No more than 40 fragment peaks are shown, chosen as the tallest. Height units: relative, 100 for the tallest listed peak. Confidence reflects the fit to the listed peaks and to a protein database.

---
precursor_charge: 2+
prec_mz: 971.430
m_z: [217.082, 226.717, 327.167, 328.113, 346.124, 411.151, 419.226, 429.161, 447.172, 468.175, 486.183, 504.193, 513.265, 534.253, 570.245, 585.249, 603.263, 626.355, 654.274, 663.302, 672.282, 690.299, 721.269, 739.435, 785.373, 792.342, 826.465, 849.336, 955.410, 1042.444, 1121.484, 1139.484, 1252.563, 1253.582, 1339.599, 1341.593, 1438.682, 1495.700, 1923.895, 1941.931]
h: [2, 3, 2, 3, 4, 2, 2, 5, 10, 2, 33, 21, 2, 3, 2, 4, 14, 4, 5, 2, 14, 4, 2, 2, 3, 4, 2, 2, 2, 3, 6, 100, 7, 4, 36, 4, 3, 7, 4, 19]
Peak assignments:
  419.226 y4
  534.253 y5
  663.302 y6
  792.342 y7
  955.410 y8
  1042.444 y9
  1139.484 y10
  570.245 y10++
  1252.563 y11
  1339.599 y12
  1438.682 y13
  1495.700 y14
  346.124 b3
  447.172 b4
  504.193 b5
  603.263 b6
  690.299 b7
  1121.484 y10-H2O
  328.113 b3-H2O
  429.161 b4-H2O
  486.183 b5-H2O
  585.249 b6-H2O
  672.282 b7-H2O
  785.373 b8-H2O
  217.082 internal TD
  721.269 internal PSYEED
Match: [+42.0106]-STDTGVSLPSYEEDQGSK, probability 0.99
Mods: acetylation on the N-terminus
Theoretical neutral mass: 1940.8487 Da
Share of listed intensity explained: 84%
Bonds covered: 12 of 17
Organism: Homo sapiens

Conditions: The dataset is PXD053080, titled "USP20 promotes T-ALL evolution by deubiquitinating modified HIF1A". Sample species: Homo sapiens. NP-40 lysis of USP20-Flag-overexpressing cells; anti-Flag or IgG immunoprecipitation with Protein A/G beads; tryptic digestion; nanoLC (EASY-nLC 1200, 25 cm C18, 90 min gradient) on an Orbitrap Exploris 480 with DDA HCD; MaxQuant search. The sample: material: cell lysate immunoprecipitate; genotype: USP20-Flag overexpression; treatment: anti-Flag (USP20-Flag) pull-down. Digestion: trypsin. Instrument of acquisition: Orbitrap Exploris 480. Note that fragments of known charge are reported as if singly charged.